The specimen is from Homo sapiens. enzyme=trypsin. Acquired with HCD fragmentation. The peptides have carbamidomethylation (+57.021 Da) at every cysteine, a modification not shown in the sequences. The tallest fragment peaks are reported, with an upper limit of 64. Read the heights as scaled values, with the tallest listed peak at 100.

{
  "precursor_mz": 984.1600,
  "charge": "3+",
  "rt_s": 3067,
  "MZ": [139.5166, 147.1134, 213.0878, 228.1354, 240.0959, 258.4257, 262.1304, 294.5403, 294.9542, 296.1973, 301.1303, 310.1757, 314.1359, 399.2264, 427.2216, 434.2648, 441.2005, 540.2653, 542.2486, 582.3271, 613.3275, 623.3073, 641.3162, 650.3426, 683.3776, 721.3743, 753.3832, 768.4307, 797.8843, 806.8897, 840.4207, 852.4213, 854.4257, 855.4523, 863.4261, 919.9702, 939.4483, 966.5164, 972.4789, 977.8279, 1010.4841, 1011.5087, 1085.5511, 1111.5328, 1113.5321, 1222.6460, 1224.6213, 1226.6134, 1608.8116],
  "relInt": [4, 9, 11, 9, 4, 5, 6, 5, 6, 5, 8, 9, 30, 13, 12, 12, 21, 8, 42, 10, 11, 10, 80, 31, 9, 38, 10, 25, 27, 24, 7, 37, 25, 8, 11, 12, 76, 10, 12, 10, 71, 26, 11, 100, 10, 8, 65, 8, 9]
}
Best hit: TPDIDVPKENITSDSLLTASMASESTVK isolated at M+1
Estimated probability: 0.90
Modifications: none; Formula: C124H209N31O49S; Backbone bonds with an ion: 15 of 27; Source protein: WD repeat-containing protein 44 (WDR44, Q5JSH3); Observed mass: 2949.458 Da (M+1 peak); Residues whose order the peaks leave open: T1-D3, P7-I11, T12-S15, S23-E24, S25-V27
Fragment assignments: 147.1134 = y1 | 213.0878 = int. PD | 228.1354 = int. NI | 314.1359 = b3 | 399.2264 = a4 | 427.2216 = b4 | 434.2648 = y4 | 441.2005 = int. PDID | 540.2653 = int. PDIDV | 542.2486 = b5 | 582.3271 = int. PKENI | 623.3073 = b6-H2O | 641.3162 = b6 | 650.3426 = y6 | 683.3776 = int. PKENIT | 721.3743 = y7 | 797.8843 = b15-H2O++ | 806.8897 = b15++ | 852.4213 = y8 | 854.4257 = b16-H2O++ | 863.4261 = b16++ | 919.9702 = b17++ | 939.4483 = y9 | 977.8279 = precursor-H2O+++ | 1010.4841 = y10 | 1111.5328 = y11 | 1222.6460 = b11 | 1224.6213 = y12